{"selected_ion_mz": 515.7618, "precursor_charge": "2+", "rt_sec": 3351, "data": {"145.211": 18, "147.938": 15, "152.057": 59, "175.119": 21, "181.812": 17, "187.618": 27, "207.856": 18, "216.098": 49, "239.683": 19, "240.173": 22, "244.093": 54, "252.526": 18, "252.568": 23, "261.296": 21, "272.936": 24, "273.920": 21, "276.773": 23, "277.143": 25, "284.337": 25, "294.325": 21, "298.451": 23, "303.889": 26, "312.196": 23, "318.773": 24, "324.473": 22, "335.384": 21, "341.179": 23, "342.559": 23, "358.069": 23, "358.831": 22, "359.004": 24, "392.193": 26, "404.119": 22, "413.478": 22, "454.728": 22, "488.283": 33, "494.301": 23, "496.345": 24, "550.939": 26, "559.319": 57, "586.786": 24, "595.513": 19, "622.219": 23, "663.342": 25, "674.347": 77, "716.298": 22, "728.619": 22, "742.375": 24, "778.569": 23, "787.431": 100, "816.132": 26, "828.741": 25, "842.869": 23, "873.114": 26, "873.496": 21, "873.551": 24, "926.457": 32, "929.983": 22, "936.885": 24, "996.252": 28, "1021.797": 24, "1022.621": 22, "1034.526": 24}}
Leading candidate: NEIDAALER - 99%
PTMs: none | Formula: C42H71N13O17 | Cleavages seen: 5 of 8 | Precursor neutral mass: 1029.509 Da | Order not fixed by the main ion series: N1-E2, A6-E8
Peak assignments:
* 175.119 = y1
* 216.098 = a2
* 244.093 = b2
* 488.283 = y4
* 559.319 = y5
* 674.347 = y6
* 787.431 = y7

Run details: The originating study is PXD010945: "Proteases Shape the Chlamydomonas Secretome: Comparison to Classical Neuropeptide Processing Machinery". Species: Chlamydomonas reinhardtii. Sample conditions: material: soluble secretome of mating gametes; extract: SDS-PAGE gel slice, tryptic digest. Protein cleavage by trypsin. These spectra were measured on Orbitrap Fusion.